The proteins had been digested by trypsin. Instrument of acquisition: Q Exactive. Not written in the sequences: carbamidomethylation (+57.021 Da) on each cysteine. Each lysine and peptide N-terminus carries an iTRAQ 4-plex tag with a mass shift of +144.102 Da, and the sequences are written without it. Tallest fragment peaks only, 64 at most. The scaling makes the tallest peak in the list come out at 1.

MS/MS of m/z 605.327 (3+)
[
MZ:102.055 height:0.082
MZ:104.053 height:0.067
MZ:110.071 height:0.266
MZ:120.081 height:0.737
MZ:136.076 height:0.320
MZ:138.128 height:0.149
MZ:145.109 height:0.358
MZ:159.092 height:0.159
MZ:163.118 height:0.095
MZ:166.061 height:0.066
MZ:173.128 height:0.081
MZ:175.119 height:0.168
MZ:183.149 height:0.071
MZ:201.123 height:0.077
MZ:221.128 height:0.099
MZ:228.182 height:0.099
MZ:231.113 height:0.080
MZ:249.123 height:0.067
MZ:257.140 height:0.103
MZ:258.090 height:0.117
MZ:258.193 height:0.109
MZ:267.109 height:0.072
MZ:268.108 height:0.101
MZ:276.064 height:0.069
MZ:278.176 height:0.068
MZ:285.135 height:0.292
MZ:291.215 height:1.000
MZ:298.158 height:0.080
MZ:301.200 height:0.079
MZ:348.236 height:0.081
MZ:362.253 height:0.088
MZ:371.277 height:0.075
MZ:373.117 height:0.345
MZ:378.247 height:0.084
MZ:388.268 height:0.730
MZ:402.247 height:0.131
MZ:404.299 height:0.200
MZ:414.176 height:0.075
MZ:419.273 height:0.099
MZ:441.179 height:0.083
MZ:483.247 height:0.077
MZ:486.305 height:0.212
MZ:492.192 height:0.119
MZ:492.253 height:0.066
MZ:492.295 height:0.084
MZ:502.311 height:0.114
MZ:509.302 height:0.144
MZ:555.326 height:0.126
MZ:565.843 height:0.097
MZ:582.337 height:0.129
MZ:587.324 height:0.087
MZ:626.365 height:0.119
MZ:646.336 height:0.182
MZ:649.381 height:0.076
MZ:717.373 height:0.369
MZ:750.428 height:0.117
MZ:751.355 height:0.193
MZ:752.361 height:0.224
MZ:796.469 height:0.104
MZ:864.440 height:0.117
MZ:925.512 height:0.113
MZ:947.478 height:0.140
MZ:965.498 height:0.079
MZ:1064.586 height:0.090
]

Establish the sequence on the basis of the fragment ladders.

Precursor (3+) at m/z 605.327: neutral mass 1812.959 Da.

y ions in order from the C-terminus, measured from water plus a proton (19.018):
y1 291.215: +272.197 = K(+144.10)
y2 388.268: +97.053 = P
y3 502.311: +114.043 = N
y4 649.381: +147.070 = F
y5 750.428: +101.047 = T
Step from the last y ion to MH+: 1063.54 = an unassigned stretch

The b series goes from the N-terminus, and its starting value is a proton (1.007):
b1 258.193: +257.186 = L/I with the terminal +144.10
b2 371.277: +113.084 = L/I
b3 486.305: +115.028 = D
b4 646.336: +160.031 = C(+57.02)
b5 717.373: +71.037 = A
b6 864.440: +147.067 = F
b7 965.498: +101.058 = T

Given the precursor mass, the b ion at 965.498 and the y ion at 750.428 break bonds that are 99.05 apart: V

The matched peptide is IIDCAFTVTFNPK, calculated mass 1812.969 Da. Telling L from I takes more than these masses.

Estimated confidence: high, 99%
Peak labels:
120.081: imm(F)
145.109: tag ion
258.193: b(1)+
291.215: y(1)+
371.277: b(2)+
388.268: y(2)+
486.305: b(3)+
502.311: y(3)+
646.336: b(4)+
649.381: y(4)+
717.373: b(5)+
750.428: y(5)+
864.440: b(6)+
947.478: b(7)-H2O+
965.498: b(7)+